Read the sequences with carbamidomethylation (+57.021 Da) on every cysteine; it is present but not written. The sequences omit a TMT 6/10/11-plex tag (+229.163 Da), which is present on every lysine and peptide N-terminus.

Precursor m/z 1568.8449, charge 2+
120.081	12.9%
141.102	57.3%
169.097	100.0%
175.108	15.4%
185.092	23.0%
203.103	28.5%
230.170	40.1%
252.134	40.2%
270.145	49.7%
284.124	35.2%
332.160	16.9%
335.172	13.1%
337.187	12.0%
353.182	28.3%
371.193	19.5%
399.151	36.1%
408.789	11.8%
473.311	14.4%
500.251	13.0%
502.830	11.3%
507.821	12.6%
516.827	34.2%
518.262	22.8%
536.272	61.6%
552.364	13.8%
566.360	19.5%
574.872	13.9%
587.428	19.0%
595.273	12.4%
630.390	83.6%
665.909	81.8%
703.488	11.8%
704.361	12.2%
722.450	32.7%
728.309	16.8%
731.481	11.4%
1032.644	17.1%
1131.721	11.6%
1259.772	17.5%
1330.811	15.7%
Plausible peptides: {"KGSITSVQAIYVPADDLTDPAPATTF": "90%"}
Modifications: only the fixed ones
Elemental formula: C136[13C]8H228N30[15N]2O45
Error: +0.2 ppm
Share of listed intensity explained: 23%
Protein: ATP synthase F(1) complex catalytic subunit beta, mitochondrial (Atp5f1b, P56480)
Organism: Mus musculus
Peptide ends: one end was not made by the enzyme
Stretches of unproven order: G2-S3, I4-S6, I10-D19, P20-A21, P22-F26
Marked peaks:
* 536.272 = y5
* 704.361 = y7
* 587.428 = b1
* 731.481 = b3
* 1032.644 = b6
* 1131.721 = b7
* 1259.772 = b8
* 1330.811 = b9
* 518.262 = y5-H2O
* 703.488 = a3
* 120.081 = immonium F
* 230.170 = cleaved tag

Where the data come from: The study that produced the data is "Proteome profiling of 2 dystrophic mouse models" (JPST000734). In terms of species, the sample is from Mus musculus. Experimental condition: strain: C57BL/6 background; material: tibialis anterior muscle; health: mixed: healthy and Duchenne muscular dystrophy models; time: 80 weeks of age; multiplexed genotypes: wild type, mdx, mdx52 (3 mice each); fraction: IEF fraction 17. Digestion enzyme: trypsin. Tandem mass spectra were obtained on Q Exactive by means of HCD fragmentation.